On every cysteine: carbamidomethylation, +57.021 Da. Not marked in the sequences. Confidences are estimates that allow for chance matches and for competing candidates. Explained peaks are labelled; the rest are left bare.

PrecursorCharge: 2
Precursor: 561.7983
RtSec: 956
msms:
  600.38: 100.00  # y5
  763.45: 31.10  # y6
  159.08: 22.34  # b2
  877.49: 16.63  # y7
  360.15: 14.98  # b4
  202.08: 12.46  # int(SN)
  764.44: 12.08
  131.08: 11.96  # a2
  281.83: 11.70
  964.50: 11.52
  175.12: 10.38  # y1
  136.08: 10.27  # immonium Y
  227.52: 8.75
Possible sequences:
1) TGSNYPSKLR (99%)
Elemental formula: C48H79N15O16
Calculated monoisotopic mass: 1121.5829 Da
Mass error: -0.8 ppm
Matched intensity: 84%
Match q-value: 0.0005
Neutral mass: 1121.582 Da

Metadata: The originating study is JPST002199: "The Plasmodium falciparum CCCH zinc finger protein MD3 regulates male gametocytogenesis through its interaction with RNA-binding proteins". Recorded for this sample: organism: Plasmodium falciparum. Proteins were subjected to digestion with trypsin. The spectra were recorded with HCD fragmentation.